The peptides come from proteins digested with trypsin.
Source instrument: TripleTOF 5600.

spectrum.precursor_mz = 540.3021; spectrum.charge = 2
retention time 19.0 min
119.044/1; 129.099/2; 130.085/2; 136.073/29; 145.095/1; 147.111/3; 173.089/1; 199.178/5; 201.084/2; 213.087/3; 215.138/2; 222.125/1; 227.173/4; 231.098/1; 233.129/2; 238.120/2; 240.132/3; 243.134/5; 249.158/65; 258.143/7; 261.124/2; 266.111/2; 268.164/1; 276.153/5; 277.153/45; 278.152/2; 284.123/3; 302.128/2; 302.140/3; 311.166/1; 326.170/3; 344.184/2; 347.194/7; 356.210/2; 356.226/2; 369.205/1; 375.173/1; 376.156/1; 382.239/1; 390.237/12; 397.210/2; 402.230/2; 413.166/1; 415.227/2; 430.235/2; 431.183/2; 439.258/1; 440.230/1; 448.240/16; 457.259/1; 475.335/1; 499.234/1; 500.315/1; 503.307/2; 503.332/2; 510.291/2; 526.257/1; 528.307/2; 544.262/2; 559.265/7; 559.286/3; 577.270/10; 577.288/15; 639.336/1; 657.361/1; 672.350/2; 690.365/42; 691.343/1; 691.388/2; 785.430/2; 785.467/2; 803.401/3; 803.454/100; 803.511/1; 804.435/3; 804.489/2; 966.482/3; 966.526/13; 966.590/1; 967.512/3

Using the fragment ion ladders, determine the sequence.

Precursor m/z = 540.3021, charge = 2+, neutral mass = 1078.590 Da.

y ladder, read from the C-terminal end, beginning with water plus a proton (19.018):
y1 147.111: +128.093 = K
y2 276.153: +129.042 = E
y3 347.194: +71.041 = A
y4 448.240: +101.046 = T
y5 577.288: +129.048 = E
y6 690.365: +113.077 = L/I
y7 803.454: +113.089 = L/I
y8 966.526: +163.072 = Y
Subtracting the last y ion from MH+: 113.07 = L/I

For the b series, read from the N-terminus and start from a proton (1.007):
b2 277.153: +276.146 = a gap (could be L/I + Y, in either order)
b3 390.237: +113.084 = L/I
b4 503.332: +113.095 = L/I

The spectrum matches LYLIETAEK, whose calculated mass is 1078.591 Da. The steps do not tell L from I, so the letters chosen there are not shown by the ladders.

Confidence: 99%
Interpreted peaks:
- y1, 147.111
- y2, 276.153
- y3, 347.194
- y4, 448.240
- y5, 577.288
- y6, 690.365
- y7, 803.454
- y7^2, 402.230
- y8, 966.526
- b2, 277.153
- b3, 390.237
- b4, 503.332
- b7, 804.435
- y1-17, 130.085
- y2-18, 258.143
- y4-18, 430.235
- y5-18, 559.265
- y6-18, 672.350
- y7-18, 785.430
- a2, 249.158
- int. ET-18, 213.087
- int. IE-28, 215.138
- int. ET, 231.098
- int. IE, 243.134
- int. IET-18, 326.170
- int. IET, 344.184
- imm. Y, 136.073